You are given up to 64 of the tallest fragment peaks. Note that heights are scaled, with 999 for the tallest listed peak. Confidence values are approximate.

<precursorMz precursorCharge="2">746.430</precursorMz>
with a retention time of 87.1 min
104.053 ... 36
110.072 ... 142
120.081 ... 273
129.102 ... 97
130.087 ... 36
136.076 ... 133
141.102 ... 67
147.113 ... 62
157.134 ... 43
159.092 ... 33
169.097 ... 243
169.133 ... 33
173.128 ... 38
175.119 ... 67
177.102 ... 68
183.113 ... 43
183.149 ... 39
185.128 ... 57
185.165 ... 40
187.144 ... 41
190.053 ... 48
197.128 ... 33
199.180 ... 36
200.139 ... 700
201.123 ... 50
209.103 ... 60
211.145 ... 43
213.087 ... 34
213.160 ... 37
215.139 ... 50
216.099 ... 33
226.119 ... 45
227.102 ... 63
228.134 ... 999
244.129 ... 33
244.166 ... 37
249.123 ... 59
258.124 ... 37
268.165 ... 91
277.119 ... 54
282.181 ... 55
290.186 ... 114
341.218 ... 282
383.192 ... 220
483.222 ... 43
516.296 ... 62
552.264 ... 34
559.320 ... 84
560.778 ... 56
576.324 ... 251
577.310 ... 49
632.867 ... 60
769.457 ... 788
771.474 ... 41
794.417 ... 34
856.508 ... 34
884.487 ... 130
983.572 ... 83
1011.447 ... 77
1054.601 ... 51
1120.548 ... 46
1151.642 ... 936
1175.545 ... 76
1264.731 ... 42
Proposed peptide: NIIPAVDPLPSLSR
ID confidence: near certain, 99%
Alternative assignments: n/a
Elemental formula: C67H114N18O20 | Matched intensity: 68% | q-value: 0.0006 | Protein match: Vacuolar ATP synthase subunit B (GL50803_0012216, A8BPV3) | Taxon: Giardia intestinalis | Measured neutral mass: 1490.845 Da
Peak assignments: internal-PA-CO (141.102) | internal-PA (169.097) | internal-SL-CO (173.128) | y1 (175.119) | internal-SL-H2O (183.113) | internal-IP-CO (183.149) | a2 (200.139) | internal-SL (201.123) | internal-IP (211.145) | internal-DP (213.087) | b2 (228.134) | internal-PAV (268.165) | internal-IPA (282.181) | b3 (341.218) | internal-PAVD (383.192) | y5 (559.320) | y11++ (576.324) | y12++ (632.867) | y7 (769.457) | y8 (884.487) | y11 (1151.642) | y12 (1264.731)

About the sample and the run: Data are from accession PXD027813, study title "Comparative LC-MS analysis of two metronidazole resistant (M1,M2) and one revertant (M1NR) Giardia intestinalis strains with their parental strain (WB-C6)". The sample was prepared from Giardia lamblia ATCC 50803. Sample conditions: material: trophozoite cells; medium: TYI-S-33; strain: WB-C6; genotype: parental, metronidazole sensitive. Protease: trypsin. For these measurements the instrument was Q Exactive Plus and fragmentation was done by HCD.